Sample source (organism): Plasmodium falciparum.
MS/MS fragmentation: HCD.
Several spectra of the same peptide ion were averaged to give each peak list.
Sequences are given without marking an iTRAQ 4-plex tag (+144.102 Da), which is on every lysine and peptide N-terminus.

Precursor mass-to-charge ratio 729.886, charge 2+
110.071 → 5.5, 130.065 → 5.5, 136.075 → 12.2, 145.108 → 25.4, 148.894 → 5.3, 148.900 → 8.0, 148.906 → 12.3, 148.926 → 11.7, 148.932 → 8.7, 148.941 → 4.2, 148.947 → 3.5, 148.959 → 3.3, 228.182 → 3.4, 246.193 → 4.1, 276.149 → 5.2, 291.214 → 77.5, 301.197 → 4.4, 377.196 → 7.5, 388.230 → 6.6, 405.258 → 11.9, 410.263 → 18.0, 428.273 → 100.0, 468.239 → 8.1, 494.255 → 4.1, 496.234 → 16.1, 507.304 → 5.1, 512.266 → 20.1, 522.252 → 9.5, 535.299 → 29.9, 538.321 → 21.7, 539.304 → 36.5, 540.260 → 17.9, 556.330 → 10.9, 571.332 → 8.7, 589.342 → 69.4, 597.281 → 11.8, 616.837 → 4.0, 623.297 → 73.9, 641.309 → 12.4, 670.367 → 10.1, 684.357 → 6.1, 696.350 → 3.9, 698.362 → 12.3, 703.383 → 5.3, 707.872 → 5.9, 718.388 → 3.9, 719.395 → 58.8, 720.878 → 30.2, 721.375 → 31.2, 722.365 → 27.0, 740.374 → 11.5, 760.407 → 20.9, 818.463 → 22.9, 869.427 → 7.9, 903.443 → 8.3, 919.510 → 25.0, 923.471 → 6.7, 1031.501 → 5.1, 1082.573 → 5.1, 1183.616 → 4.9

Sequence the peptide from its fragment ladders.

The precursor at m/z 729.886 with charge 2+ has a neutral mass of 1457.757 Da.

y ions, from the C-terminus, starting at water plus a proton (19.018):
y1 291.214: +272.196 = K(+144.10)
y2 428.273: +137.059 = H
y3 556.330: +128.057 = Q
y4 719.395: +163.065 = Y
y5 818.463: +99.068 = V
y6 919.510: +101.047 = T
y7 1082.573: +163.063 = Y
y8 1183.616: +101.043 = T
Delta (MH+ - last y): 275.15 = M with the terminal +144.10

b series, N-terminal end first, starting from the mass of a proton (1.007):
b1 276.149: +275.142 = M with the terminal +144.10
b2 377.196: +101.047 = T
b3 540.260: +163.064 = Y
b4 641.309: +101.049 = T
b5 740.374: +99.065 = V
b6 903.443: +163.069 = Y
b7 1031.501: +128.058 = Q
Last b ion to whole peptide (MH+, less water): 409.25 = a gap (could be H + K(+144.10), in either order)

This spectrum was matched to MTYTVYQHK, which has a computed mass of 1457.758 Da.

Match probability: 99%
Fragment ions:
mz,ion
110.071,immonium H
136.075,immonium Y
145.108,whole tag
276.149,b1
291.214,y1
377.196,b2
410.263,y2-H2O
428.273,y2
512.266,a3
522.252,b3-H2O
538.321,y3-H2O
539.304,y3-NH3
540.260,b3
556.330,y3
623.297,b4-H2O
641.309,b4
719.395,y4
720.878,prec-H2O++
721.375,prec-NH3++
722.365,b5-H2O
740.374,b5
818.463,y5
903.443,b6
919.510,y6
1031.501,b7
1082.573,y7
1183.616,y8